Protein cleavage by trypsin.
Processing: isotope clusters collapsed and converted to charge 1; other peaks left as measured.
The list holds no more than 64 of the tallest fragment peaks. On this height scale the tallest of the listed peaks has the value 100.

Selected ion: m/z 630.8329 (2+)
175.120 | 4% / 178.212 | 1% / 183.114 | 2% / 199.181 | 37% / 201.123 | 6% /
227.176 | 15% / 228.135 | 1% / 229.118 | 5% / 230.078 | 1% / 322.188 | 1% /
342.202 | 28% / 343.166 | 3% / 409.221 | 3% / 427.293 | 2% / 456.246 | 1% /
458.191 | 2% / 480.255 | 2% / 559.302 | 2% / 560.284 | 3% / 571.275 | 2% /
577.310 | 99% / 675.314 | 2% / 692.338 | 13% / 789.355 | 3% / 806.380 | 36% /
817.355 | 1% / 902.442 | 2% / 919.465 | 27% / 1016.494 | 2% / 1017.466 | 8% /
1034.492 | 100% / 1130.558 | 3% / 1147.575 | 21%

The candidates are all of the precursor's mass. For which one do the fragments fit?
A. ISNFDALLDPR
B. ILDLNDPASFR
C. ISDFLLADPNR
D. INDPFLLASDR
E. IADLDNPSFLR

B, i.e. ILDLNDPASFR. Ion matches (b and y): 3 for A, 12 for B, 3 for C, 4 for D and 2 for E.

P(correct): 99%
Annotated peaks:
1034.492: y9
577.310: y5
199.181: a2
806.380: y7
342.202: b3
919.465: y8
1147.575: y10
227.176: b2
692.338: y6
1017.466: y9-NH3
201.123: internal-LD-CO
229.118: internal-LD
175.120: y1
560.284: y5-NH3
1130.558: y10-NH3
789.355: y7-NH3
409.221: y3
480.255: y4
902.442: y8-NH3
675.314: y6-NH3
559.302: y5-H2O
458.191: internal-DLND
322.188: y2
456.246: internal-LDLN
230.078: internal-ND
228.135: internal-LN